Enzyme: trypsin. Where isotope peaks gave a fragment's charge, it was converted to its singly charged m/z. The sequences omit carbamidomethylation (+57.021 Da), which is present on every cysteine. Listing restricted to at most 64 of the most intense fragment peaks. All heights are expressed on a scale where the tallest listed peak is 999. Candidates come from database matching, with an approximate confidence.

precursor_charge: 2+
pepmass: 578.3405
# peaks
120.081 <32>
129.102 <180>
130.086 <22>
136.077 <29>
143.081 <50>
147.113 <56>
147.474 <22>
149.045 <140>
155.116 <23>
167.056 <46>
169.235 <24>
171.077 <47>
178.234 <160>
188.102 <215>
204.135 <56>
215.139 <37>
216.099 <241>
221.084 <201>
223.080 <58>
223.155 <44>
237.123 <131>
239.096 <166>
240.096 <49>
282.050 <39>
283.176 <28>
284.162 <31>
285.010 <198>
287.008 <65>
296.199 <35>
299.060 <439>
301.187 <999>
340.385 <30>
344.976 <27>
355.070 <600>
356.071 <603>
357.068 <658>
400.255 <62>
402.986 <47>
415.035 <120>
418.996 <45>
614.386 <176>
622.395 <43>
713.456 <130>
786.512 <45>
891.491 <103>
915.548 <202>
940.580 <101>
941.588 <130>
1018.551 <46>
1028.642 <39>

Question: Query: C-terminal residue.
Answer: Lysine, symbol K.

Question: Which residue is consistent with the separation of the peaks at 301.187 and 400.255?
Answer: A difference of 99.068 is observed; it matches valine (V), residue mass 99.068.

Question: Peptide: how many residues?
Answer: 12 residues.

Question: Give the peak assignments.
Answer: {"y1-H2O": 129.10, "y1-NH3": 130.09, "y1": 147.11, "a2": 188.10, "y2": 204.14, "b2": 216.10, "y3-H2O": 283.18, "y3-NH3": 284.16, "y3": 301.19, "y4": 400.26, "y6": 614.39, "y7": 713.46, "y10": 940.58}

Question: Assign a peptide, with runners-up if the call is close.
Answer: NTGGLVLTVPGK 99%

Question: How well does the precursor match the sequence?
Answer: Theoretical m/z 578.3402; mass error +0.5 ppm.

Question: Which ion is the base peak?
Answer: The signal at m/z 301.187 corresponds to y3, namely the last 3 residues (PGK), charge 1+.

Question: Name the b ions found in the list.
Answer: b2.